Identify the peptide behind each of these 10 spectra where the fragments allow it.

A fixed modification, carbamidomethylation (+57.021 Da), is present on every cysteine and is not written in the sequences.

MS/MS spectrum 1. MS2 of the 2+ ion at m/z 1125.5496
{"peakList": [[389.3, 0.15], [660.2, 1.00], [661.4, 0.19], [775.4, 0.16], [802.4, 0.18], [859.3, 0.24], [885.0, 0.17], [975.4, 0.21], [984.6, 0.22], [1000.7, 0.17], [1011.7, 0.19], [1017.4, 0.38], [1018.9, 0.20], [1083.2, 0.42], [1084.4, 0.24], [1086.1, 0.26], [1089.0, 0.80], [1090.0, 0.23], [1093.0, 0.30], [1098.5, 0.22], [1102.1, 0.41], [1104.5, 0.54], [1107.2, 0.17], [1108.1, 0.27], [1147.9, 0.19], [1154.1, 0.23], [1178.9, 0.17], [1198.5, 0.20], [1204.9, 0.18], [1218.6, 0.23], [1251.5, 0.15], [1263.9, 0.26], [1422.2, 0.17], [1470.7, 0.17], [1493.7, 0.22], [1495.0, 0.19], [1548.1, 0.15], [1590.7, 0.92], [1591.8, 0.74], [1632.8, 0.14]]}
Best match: TFEELHNLYAGSLDPSLSEK [highly likely, 90%]
Share of listed intensity explained: 33%
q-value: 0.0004
Peaks accounted for: 660.2 (y6) | 1590.7 (b14) | 1591.8 (b14 iso1) | 1218.6 (b10) | 984.6 (b8) | 1493.7 (y14) | 975.4 (y9) | 661.4 (y6 iso1) | 775.4 (y7)

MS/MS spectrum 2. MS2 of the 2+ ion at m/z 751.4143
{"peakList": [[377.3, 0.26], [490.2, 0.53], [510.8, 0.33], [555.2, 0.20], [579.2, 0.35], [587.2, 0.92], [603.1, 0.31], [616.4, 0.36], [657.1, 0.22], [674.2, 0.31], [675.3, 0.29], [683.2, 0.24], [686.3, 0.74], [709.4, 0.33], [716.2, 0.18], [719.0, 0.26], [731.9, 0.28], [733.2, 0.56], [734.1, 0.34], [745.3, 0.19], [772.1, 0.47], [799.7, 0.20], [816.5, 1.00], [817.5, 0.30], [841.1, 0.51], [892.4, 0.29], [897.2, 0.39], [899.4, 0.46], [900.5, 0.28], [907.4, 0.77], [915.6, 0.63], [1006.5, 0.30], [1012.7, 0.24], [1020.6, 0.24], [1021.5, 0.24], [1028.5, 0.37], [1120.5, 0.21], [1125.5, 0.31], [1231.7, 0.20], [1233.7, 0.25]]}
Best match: ISDSALVAAAILSDR [almost certain, 99%]
Share of listed intensity explained: 46%
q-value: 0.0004
Peaks accounted for: 816.5 (y8) | 587.2 (b6) | 686.3 (b7) | 915.6 (y9) | 490.2 (y4) | 899.4 (b10) | 1028.5 (y10) | 1125.5 (b12) | 603.1 (y5) | 674.2 (y6) | 817.5 (y8 iso1) | 900.5 (b10 iso1) | 377.3 (y3) | 1012.7 (b11) | 745.3 (y7)

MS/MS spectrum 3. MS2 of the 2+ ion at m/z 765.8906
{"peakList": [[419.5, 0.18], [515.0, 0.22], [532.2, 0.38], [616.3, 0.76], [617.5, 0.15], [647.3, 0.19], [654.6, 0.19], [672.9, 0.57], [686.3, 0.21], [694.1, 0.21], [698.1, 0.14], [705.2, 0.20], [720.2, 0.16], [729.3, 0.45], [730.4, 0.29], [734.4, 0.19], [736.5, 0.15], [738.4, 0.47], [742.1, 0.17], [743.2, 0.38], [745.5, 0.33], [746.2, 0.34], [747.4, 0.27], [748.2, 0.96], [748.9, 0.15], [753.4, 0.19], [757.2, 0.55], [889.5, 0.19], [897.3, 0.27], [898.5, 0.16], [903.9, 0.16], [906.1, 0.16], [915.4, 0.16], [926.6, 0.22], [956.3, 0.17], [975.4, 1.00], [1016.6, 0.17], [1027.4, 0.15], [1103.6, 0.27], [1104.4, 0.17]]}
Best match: SVQLQSQLDDLER [highly likely, 90%]
Share of listed intensity explained: 28%
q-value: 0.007
Peaks accounted for: 975.4 (y8) | 672.9 (y11++) | 757.2 (p-H2O++) | 532.2 (y4) | 1103.6 (y9) | 647.3 (y5) | 753.4 (b7-H2O) | 1104.4 (y9 iso1)

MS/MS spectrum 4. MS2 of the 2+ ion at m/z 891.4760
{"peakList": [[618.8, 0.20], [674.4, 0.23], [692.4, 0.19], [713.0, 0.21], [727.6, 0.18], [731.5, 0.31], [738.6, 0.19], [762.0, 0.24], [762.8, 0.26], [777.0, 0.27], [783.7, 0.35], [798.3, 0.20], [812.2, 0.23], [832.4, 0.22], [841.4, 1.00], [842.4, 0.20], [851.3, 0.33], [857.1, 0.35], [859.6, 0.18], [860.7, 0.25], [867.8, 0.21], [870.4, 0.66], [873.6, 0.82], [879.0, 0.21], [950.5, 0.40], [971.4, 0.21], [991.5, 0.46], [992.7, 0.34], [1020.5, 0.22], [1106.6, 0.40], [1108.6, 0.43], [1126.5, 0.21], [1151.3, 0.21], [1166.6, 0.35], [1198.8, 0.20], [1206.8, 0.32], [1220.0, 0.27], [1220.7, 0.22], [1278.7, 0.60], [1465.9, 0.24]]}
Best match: SGM(+15.99)VLGLGTGSTAAFVVAK [highly likely, 90%]
Share of listed intensity explained: 19%
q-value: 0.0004
Peaks accounted for: 1278.7 (y14) | 1108.6 (y12) | 950.5 (y10) | 731.5 (b8) | 1465.9 (b16) | 674.4 (b7) | 832.4 (b9)

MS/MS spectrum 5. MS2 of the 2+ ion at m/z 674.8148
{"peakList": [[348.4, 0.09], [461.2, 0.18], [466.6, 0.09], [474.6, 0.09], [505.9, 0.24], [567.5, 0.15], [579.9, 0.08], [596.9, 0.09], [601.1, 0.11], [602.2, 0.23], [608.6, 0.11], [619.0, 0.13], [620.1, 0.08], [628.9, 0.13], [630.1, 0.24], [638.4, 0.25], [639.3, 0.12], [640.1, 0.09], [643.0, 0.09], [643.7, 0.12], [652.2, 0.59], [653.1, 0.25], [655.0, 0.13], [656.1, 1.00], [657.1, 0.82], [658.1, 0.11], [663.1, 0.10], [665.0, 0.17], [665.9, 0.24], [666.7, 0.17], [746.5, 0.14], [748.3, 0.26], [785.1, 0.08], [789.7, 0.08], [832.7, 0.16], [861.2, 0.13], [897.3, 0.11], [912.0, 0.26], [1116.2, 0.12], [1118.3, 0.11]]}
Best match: TEEQIEIDTDR [highly likely, 90%]
Share of listed intensity explained: 16%
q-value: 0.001
Peaks accounted for: 748.3 (y6) | 505.9 (y4) | 665.9 (p-H2O++) | 861.2 (y7) | 619.0 (y5) | 601.1 (b5) | 1118.3 (y9)

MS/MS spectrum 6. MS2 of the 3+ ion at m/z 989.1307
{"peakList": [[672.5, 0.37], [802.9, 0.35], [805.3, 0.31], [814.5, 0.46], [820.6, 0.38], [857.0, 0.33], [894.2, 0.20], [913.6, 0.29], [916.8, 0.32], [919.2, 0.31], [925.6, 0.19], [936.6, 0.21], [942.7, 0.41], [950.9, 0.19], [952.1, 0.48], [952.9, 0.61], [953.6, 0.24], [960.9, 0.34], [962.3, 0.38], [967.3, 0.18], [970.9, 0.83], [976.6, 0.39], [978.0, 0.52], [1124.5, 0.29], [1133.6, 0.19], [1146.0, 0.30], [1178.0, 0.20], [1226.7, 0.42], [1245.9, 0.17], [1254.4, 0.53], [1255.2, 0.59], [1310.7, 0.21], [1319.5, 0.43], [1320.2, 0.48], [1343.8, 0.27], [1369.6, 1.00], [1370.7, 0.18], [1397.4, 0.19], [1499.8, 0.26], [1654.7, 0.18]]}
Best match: VQTEGPENCPPEGNLPDAGPPSPAEHLR [about even, 60%]
Peaks accounted for: 1369.6 (y26++) | 1254.4 (y24++) | 814.5 (y16++) | 1319.5 (y25++) | 672.5 (y13++) | 802.9 (b15-H2O++) | 913.6 (y26+++) | 1343.8 (y13) | 953.6 (b18++) | 1178.0 (y22++) | 967.3 (y19-H2O++ or y19-NH3++) | 1245.9 (y24-H2O++ or y24-NH3++)

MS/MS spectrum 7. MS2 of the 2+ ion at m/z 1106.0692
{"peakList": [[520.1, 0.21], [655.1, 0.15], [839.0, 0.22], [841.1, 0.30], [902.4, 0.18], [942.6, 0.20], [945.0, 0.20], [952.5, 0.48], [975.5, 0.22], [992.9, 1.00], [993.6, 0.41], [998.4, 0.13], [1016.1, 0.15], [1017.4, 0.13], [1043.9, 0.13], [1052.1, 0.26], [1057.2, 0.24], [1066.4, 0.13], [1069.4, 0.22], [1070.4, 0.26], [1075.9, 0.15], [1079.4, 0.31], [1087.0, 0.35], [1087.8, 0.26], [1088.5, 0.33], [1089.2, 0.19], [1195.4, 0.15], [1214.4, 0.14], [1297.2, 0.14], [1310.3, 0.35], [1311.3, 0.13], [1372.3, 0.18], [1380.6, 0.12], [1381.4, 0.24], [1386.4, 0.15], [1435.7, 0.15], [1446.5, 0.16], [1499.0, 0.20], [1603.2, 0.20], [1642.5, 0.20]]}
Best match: LLPFVM(+15.99)LADDQITFANSATK [highly likely, 90%]
Share of listed intensity explained: 35%
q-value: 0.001
Peaks accounted for: 992.9 (y18++) | 952.5 (y9) | 1310.3 (y12) | 1381.4 (y13) | 839.0 (y8) | 520.1 (y5) | 1372.3 (b12) | 1016.1 (b9) | 1195.4 (y11) | 1311.3 (y12 iso1) | 998.4 (b9-H2O)

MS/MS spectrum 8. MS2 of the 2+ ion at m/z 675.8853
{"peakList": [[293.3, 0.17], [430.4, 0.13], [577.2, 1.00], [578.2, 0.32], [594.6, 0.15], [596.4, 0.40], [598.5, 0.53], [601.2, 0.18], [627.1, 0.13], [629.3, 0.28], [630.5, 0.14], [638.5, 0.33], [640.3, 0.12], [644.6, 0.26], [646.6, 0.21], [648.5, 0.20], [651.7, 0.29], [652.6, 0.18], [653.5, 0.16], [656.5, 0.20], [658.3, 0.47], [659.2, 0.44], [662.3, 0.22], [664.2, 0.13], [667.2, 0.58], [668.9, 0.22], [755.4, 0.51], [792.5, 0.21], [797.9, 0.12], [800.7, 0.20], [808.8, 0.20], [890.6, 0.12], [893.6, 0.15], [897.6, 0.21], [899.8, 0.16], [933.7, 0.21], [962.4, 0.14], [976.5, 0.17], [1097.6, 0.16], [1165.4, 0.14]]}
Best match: VVPASAAPPVDLSK [highly likely, 90%]
Share of listed intensity explained: 32%
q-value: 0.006
Peaks accounted for: 577.2 (y12++) | 667.2 (p-H2O++) | 755.4 (y7) | 658.3 (y6) | 596.4 (b7) | 897.6 (y9) | 640.3 (y6-H2O)

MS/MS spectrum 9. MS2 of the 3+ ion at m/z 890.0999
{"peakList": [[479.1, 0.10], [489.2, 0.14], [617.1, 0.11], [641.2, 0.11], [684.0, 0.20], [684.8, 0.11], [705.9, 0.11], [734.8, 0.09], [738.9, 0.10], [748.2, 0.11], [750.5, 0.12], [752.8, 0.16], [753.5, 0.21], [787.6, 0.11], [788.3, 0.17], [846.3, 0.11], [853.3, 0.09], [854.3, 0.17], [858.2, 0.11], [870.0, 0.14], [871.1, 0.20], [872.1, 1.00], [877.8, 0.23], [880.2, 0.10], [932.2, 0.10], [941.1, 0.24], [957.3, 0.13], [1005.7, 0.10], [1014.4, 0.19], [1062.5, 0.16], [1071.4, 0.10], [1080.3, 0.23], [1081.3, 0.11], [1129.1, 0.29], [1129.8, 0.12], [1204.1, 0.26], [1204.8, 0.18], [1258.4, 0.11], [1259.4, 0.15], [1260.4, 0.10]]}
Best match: VAEEVIFGAENVTTGASNDFQQVSR [highly likely, 90%]
Share of listed intensity explained: 30%
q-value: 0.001
Peaks accounted for: 1204.1 (b23++) | 941.1 (y18++) | 1080.3 (y9) | 1014.4 (y19++) | 788.3 (b7) | 489.2 (y4) | 750.5 (b15-H2O++) | 1081.3 (y9 iso1) | 617.1 (y5) | 1258.4 (b12) | 705.9 (y13++) | 641.2 (b6) | 1071.4 (y20++)

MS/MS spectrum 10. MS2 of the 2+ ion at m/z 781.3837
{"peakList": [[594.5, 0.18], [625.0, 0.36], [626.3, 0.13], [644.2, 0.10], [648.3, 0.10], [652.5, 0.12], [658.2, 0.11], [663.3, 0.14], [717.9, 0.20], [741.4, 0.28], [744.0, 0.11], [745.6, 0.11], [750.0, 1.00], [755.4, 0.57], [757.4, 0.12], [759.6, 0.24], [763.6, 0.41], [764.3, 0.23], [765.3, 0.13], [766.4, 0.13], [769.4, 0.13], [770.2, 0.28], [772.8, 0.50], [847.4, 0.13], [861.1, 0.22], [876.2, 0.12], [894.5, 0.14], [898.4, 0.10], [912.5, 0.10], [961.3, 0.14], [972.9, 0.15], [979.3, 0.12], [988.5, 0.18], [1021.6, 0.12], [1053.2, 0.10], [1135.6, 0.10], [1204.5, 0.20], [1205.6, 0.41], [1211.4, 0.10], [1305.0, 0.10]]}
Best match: EEVTDNDIAEIVSK [highly likely, 90%]
Share of listed intensity explained: 21%
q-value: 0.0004
Peaks accounted for: 772.8 (p-H2O++) | 741.4 (y7-H2O) | 759.6 (y7) | 1204.5 (y11) | 988.5 (y9) | 652.5 (y12++) | 898.4 (b8-H2O) | 1211.4 (b11-H2O)

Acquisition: Sample organism: Ceratopteris richardii. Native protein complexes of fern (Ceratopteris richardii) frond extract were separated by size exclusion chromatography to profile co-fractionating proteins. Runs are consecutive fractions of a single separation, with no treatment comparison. Digested with trypsin. Which instrument? Orbitrap Fusion. Fragment m/z values are accurate only to about 0.5.